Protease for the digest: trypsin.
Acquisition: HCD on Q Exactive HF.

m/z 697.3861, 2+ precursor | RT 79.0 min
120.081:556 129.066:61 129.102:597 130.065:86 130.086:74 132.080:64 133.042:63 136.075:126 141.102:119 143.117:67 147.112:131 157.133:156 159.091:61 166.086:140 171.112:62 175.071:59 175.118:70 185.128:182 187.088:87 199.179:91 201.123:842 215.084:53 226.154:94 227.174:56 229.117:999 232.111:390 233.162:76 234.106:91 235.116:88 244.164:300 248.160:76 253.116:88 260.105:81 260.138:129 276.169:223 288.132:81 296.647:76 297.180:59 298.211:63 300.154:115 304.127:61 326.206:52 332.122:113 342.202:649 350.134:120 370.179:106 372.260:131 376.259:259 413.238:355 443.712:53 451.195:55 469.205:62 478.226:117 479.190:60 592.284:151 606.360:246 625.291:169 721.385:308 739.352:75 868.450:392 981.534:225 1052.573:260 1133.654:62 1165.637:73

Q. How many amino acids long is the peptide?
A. 12 residues long.

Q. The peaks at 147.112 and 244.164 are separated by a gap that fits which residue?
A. Between the peaks lies a gap of 97.052, matching proline (P), for which the residue mass is 97.053.

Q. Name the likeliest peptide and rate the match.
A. DLLALFN(+0.98)SFKPK 99%

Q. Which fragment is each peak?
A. 229.117 b2 | 201.123 a2 | 342.202 b3 | 129.102 y1-H2O | 120.081 imm. F | 868.450 y7 | 413.238 b4 | 721.385 y6 | 244.164 y2 | 1052.573 y9 | 606.360 y5 | 981.534 y8 | 276.169 internal FK | 185.128 internal LA | 157.133 internal LA-CO | 147.112 y1 | 372.260 y3 | 350.134 internal FN(+0.98)S | 478.226 internal N(+0.98)SFK | 332.122 internal FN(+0.98)S-H2O | 226.154 y2-H2O | 199.179 internal LL-CO | 130.086 y1-NH3 | 298.211 internal LLA | 227.174 internal LL